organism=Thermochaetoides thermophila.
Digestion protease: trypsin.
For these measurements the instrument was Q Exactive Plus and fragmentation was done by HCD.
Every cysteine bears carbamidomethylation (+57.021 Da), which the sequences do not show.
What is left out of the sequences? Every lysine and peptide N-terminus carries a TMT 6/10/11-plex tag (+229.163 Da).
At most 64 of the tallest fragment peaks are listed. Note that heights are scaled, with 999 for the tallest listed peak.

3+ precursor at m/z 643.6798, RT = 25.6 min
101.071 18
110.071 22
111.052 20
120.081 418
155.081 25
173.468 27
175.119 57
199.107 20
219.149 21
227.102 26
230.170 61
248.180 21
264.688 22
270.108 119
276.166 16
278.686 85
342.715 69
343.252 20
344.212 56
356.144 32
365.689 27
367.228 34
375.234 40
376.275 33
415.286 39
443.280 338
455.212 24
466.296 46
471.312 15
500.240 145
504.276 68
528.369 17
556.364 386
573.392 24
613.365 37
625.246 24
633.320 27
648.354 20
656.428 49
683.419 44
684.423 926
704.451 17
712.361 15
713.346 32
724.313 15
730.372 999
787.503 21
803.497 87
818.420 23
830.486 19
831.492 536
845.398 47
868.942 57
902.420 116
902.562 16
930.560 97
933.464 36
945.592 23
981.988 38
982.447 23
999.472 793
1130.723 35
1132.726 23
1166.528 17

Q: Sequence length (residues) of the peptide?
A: It has 15 residues.

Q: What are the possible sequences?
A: NVIQFVPGDPEEVTR
Confidence in the match: 99%
Other possibilities: -

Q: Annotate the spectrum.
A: 175.119 (y1); 276.166 (y2); 375.234 (y3); 504.276 (y4); 633.320 (y5); 730.372 (y6); 365.689 (y6 2+); 845.398 (y7); 902.420 (y8); 999.472 (y9); 500.240 (y9 2+); 344.212 (b1); 443.280 (b2); 556.364 (b3); 684.423 (b4); 831.492 (b5); 930.560 (b6); 712.361 (y6-H2O); 713.346 (y6-NH3); 982.447 (y9-NH3); 415.286 (a2); 528.369 (a3); 656.428 (a4); 803.497 (a5); 902.562 (a6); 155.081 (internal PG); 199.107 (internal PE-CO); 227.102 (internal PE); 270.108 (internal PGD); 356.144 (internal PEE); 455.212 (internal PEEV); 625.246 (internal PGDPEE); 101.071 (imm(Q)); 120.081 (imm(F)); 230.170 (tag ion)

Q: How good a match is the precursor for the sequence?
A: m/z (calc) = 643.6808; error = -1.6 ppm.

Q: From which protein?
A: L-glutamate gamma-semialdehyde dehydrogenase (CTHT_0060010, G0SEX2, Chaetomium thermophilum), residues 241 to 255.

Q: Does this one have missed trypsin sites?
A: No.

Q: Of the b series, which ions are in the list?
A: b1, b2, b3, b4, b5 and b6.